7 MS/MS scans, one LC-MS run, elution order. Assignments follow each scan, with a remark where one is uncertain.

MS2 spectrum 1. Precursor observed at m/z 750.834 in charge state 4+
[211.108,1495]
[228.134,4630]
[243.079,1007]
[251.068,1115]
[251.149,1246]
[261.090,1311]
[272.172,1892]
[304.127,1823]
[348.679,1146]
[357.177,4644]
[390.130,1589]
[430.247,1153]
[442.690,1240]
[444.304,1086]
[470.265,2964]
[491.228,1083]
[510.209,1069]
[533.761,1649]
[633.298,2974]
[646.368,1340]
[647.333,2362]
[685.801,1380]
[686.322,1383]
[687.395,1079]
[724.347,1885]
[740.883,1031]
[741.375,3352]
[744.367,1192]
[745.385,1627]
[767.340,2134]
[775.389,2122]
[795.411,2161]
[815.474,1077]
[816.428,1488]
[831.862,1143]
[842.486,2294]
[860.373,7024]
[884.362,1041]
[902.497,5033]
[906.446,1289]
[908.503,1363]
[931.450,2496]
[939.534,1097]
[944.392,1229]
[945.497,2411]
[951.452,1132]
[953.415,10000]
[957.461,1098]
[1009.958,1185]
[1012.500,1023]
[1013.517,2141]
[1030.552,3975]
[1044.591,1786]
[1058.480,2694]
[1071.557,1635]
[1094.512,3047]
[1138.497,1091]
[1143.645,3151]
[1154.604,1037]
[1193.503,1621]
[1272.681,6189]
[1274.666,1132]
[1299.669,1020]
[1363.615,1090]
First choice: M[+15.9949]DKHPVC[+57.0215]PIWGEYGYC[+57.0215]QTDSDIRR via the M+1 peak
ID confidence: probable
Assigned peaks: 444.30 y(3) | 646.37 y(5) | 685.80 y(11) 2+ | 767.34 y(12) 2+ | 831.86 y(13) 2+ | 860.37 y(14) 2+ | 953.42 y(15) 2+ | 1009.96 y(16) 2+ | 1058.48 y(17) 2+ | 1138.50 y(18) 2+ | 724.35 b(6) | 884.36 b(7) | 442.69 b(7) 2+ | 1094.51 b(9) | 744.37 y(6)-NH3 | 944.39 y(15)-H2O 2+ | 510.21 b(4)-H2O

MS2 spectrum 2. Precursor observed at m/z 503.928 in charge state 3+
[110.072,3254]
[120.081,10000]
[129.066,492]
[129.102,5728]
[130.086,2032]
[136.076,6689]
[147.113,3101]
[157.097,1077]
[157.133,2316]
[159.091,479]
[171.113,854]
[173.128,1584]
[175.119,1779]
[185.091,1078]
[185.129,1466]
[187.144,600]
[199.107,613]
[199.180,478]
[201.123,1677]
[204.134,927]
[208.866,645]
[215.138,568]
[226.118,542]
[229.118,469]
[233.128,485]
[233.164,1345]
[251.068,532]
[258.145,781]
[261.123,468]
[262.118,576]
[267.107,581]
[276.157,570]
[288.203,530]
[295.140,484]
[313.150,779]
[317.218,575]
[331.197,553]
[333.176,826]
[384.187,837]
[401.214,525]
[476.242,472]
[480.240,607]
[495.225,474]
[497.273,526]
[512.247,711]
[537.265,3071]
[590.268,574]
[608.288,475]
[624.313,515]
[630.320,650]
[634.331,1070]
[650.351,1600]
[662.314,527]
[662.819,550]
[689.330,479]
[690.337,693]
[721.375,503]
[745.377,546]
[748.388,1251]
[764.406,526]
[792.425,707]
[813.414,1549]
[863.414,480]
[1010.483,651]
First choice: IAADKFDPDFIEK via the M+1 peak
ID confidence: confident
Assigned peaks: 147.11 y(1) | 276.16 y(2) | 748.39 y(6) | 863.41 y(7) | 1010.48 y(8) | 662.82 y(11) 2+ | 185.13 b(2) | 129.10 y(1)-H2O | 130.09 y(1)-NH3 | 258.15 y(2)-H2O | 157.13 a(2) | 120.08 immonium F

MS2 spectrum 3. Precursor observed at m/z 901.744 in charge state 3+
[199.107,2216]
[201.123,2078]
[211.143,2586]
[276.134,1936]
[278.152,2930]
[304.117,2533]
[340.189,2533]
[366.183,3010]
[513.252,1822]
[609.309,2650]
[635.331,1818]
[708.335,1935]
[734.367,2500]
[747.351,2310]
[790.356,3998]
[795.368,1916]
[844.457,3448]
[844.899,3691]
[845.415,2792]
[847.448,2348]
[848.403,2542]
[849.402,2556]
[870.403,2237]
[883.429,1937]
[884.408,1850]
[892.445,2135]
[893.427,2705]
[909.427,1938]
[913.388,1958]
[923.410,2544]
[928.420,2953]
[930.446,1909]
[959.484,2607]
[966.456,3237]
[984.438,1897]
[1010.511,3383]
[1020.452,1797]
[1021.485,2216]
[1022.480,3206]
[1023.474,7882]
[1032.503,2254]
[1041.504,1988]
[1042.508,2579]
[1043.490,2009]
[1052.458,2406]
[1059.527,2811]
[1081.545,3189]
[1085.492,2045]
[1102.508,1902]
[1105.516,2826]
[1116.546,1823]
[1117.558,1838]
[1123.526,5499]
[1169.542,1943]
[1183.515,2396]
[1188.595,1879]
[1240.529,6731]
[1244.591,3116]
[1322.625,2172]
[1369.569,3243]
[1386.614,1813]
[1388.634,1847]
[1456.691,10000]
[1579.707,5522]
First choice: TPTEAVGNNFFHSDVTAGGFIGC[+57.0215]M[+15.9949]R via the M+2 peak
ID confidence: likely
Next best: TPTEAVGN[+0.9840]NFFHSDVTAGGFIGC[+57.0215]M[+15.9949]R via the M+1 peak (unlikely); TPTEAVGNN[+0.9840]FFHSDVTAGGFIGC[+57.0215]M[+15.9949]R via the M+1 peak (unlikely)
Assigned peaks (first sequence): 984.44 y(9) | 1085.49 y(10) | 1386.61 y(13) | 199.11 b(2) | 884.41 b(9) | 849.40 y(8)-CH4SO | 1021.49 y(10)-CH4SO | 1022.48 y(10)-CH4SO M+1

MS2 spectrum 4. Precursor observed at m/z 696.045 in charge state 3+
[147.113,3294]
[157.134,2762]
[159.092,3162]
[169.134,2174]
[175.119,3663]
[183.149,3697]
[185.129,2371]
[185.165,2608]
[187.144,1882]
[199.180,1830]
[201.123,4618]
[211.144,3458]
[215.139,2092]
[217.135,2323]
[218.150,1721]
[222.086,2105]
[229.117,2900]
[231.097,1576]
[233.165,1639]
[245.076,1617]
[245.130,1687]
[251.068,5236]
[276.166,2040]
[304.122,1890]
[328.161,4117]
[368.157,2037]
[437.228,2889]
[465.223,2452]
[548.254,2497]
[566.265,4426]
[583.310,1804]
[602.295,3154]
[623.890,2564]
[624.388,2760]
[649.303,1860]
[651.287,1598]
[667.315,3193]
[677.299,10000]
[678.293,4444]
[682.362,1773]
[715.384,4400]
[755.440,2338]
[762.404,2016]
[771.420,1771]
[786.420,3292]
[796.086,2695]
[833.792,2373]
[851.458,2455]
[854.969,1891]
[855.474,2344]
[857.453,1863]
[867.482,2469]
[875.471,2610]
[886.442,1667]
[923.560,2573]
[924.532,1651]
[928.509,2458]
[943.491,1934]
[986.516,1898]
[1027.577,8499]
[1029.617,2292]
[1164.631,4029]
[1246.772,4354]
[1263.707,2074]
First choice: LDFGFQIVHPEILISEAR via the M+2 peak
ID confidence: likely
Assigned peaks: 175.12 y(1) | 1027.58 y(9) | 1164.63 y(10) | 1263.71 y(11) | 854.97 y(15) 2+ | 928.51 y(16) 2+ | 229.12 b(2) | 855.47 b(15) 2+ | 201.12 a(2)

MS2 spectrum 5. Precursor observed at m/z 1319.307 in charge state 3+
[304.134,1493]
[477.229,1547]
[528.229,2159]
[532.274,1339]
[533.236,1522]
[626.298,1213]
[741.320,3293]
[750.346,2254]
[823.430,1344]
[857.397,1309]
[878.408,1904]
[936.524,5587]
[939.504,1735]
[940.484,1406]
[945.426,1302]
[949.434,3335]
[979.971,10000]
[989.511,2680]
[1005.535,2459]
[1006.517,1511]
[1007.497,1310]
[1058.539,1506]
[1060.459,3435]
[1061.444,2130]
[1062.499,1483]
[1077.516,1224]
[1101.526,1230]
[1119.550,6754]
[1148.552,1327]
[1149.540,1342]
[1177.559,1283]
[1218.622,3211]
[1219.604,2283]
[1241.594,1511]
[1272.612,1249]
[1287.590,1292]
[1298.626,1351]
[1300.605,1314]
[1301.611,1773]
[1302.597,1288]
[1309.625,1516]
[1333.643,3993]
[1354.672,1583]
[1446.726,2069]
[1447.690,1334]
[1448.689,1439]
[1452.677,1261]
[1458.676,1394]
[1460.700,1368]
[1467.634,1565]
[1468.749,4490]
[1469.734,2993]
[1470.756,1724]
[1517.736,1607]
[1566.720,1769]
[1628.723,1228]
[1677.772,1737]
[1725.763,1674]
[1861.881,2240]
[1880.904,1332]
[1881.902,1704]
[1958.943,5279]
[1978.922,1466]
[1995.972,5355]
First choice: YKLGFDVLPSSFNPSVEDPPSC[+57.0215]ALDVGLAQC[+57.0215]LQDSK via the M+2 peak
ID confidence: probable
Assigned peaks: 477.23 y(4) | 750.35 y(6) | 878.41 y(7) | 949.43 y(8) | 1119.55 y(10) | 1218.62 y(11) | 1333.64 y(12) | 1446.73 y(13) | 1517.74 y(14) | 1677.77 y(15) | 1861.88 y(17) | 1958.94 y(18) | 979.97 y(18) 2+ | 1300.61 y(24) 2+ | 823.43 b(7) | 936.52 b(8) | 1468.75 b(13) | 1995.97 b(18) | 1101.53 y(10)-H2O | 1452.68 y(27)-NH3 2+ | 1978.92 b(18)-NH3 | 1302.60 b(24)-NH3 2+ | 528.23 int. PSVED | 533.24 int. PSSFN | 626.30 int. PPSC[+57.0215]AL

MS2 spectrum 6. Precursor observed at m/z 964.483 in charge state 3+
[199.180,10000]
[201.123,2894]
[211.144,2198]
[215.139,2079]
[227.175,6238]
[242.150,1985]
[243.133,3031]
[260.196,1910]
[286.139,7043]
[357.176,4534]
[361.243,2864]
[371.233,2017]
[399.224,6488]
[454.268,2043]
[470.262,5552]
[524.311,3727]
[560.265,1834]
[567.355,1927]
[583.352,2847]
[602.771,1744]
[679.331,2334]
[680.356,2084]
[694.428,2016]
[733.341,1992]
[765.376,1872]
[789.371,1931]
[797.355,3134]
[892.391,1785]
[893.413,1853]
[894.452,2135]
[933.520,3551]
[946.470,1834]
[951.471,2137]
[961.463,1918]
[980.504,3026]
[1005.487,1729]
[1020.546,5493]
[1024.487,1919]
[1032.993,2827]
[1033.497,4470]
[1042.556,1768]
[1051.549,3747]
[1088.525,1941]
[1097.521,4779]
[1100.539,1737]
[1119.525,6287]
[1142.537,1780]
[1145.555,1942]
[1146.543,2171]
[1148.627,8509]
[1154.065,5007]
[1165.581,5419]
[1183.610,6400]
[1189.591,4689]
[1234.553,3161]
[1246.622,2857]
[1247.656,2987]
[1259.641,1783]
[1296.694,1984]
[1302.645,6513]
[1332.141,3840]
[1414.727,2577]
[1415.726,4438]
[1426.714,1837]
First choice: LLGDLAIEYEEDILHNAGNDAVYTLK via the M+2 peak
ID confidence: probable
Assigned peaks: 260.20 y(2) | 361.24 y(3) | 524.31 y(4) | 980.50 y(9) | 1051.55 y(10) | 1165.58 y(11) | 1302.65 y(12) | 1415.73 y(13) | 951.47 y(17) 2+ | 1032.99 y(18) 2+ | 1097.52 y(19) 2+ | 1154.07 y(20) 2+ | 1189.59 y(21) 2+ | 1332.14 y(24) 2+ | 227.18 b(2) | 399.22 b(4) | 583.35 b(6) | 1246.62 b(11) | 1024.49 y(18)-NH3 2+ | 1088.53 y(19)-H2O 2+ | 1145.56 y(20)-NH3 2+ | 946.47 b(17)-H2O 2+ | 199.18 a(2) | 371.23 a(4) | 215.14 int. TL | 243.13 int. IE | 286.14 int. LGD | 357.18 int. GDLA | 1033.50 y(18) 2+ M+1

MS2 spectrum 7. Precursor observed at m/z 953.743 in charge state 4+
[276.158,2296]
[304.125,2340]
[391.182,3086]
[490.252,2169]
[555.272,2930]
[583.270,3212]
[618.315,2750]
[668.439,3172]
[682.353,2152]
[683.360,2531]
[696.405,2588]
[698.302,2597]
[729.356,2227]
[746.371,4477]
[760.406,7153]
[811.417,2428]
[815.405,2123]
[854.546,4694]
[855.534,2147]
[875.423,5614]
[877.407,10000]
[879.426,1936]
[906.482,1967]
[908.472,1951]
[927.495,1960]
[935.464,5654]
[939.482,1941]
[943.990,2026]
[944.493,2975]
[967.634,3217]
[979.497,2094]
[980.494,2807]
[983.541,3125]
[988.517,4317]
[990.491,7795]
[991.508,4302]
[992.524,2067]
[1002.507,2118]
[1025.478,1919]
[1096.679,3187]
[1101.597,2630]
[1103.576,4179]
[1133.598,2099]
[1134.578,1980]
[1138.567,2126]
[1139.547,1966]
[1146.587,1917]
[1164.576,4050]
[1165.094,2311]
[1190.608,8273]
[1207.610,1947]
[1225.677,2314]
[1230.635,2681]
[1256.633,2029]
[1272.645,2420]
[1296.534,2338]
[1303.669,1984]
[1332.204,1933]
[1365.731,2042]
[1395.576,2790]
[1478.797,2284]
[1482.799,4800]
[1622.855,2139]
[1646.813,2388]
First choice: KIEALLSVLEEQEPELNEVNDNLSLLMQQVDEK via the M+2 peak
ID confidence: confident
Assigned peaks: 276.16 y(2) | 391.18 y(3) | 490.25 y(4) | 618.32 y(5) | 746.37 y(6) | 877.41 y(7) | 990.49 y(8) | 1103.58 y(9) | 1190.61 y(10) | 1303.67 y(11) | 1646.81 y(14) | 1164.58 y(20) 2+ | 668.44 b(6) | 854.55 b(8) | 967.63 b(9) | 1096.68 b(10) | 1482.80 b(13) | 729.36 y(6)-NH3 | 815.41 y(14)-NH3 2+ | 583.27 int. PELNE

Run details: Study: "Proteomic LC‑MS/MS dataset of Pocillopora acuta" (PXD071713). In terms of species, the sample is from Pocillopora acuta. Recorded for this sample: material: whole larvae (pool of 10); time: stage 4 settler. Protease used: trypsin. The mass spectrometer used was Q Exactive HF, with HCD as the fragmentation method.